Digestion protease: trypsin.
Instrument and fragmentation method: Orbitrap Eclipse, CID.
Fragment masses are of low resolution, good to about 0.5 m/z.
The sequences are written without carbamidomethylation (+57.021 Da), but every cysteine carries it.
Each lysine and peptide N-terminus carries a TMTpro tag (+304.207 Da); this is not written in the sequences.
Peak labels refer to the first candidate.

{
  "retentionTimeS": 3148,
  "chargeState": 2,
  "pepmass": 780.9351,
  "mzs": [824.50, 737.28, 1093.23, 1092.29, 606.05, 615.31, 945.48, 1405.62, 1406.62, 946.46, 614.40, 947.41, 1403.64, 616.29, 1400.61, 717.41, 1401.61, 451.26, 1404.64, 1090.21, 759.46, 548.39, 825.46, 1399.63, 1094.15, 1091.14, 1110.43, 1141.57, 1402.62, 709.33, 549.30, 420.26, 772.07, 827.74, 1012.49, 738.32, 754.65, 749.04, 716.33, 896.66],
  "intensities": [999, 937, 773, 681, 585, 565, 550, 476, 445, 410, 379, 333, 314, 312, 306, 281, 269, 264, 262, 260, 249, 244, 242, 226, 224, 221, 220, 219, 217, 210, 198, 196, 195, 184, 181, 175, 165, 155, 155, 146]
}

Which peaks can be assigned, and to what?
420.26  b1+
451.26  y1+
614.40  y2+
709.33  a4+ or y3-H2O+
737.28  b4+
738.32  b4+ 13C
772.07  parent-H2O++
824.50  y4+
825.46  y4+ 13C
1012.49  y6+
1110.43  b7+
1141.57  y7+

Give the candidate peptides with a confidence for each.
DEGMPIYK - near certain, 99%

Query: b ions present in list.
b1, b4 and b7.

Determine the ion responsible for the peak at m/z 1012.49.
The identity of the m/z 1012.49 peak is y6+: the last 6 residues (GMPIYK), charge 1+.

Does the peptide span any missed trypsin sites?
No missed cleavages.